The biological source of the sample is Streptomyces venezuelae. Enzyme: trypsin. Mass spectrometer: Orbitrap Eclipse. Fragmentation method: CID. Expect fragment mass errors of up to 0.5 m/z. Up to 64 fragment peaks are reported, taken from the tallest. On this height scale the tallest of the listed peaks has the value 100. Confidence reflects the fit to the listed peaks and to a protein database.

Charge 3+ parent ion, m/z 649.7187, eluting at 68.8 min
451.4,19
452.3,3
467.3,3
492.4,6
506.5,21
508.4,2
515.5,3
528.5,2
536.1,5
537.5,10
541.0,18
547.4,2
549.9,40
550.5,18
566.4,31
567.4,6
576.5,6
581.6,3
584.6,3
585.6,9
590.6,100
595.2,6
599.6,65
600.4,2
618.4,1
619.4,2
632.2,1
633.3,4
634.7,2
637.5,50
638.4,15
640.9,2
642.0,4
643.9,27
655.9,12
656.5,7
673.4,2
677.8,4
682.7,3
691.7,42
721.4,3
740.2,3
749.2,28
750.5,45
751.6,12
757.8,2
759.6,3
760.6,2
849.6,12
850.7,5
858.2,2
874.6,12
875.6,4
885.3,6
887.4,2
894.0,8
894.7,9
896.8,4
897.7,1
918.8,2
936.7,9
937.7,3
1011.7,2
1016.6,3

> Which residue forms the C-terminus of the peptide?
Lysine (K)

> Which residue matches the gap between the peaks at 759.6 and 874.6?
A residue mass of 115.0, that of aspartate (D), matches the observed gap of 115.0.

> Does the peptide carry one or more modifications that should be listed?
Yes. Present: a TMTpro tag on the N-terminus and a TMTpro tag on K12.

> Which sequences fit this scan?
[TMTpro]-ELVIDHSVIADK[TMTpro] (prob. 0.99)

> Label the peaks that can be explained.
451.4  y(1)
566.4  y(2)
637.5  y(3)
750.5  y(4)
849.6  y(5)
936.7  y(6)
537.5  y(7)++
547.4  b(2)
759.6  b(4)
874.6  b(5)
506.5  b(6)++
549.9  b(7)++
599.6  b(8)++
655.9  b(9)++
691.7  b(10)++
749.2  b(11)++
541.0  b(7)-H2O++
590.6  b(8)-H2O++
643.9  precursor-H2O+++
452.3  y(1) M+1
567.4  y(2) M+1
638.4  y(3) M+1
751.6  y(4) M+1
760.6  b(4) M+1
850.7  y(5) M+1
875.6  b(5) M+1
937.7  y(6) M+1

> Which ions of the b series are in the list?
b2, b4, b5, b6, b7, b8, b9, b10 and b11.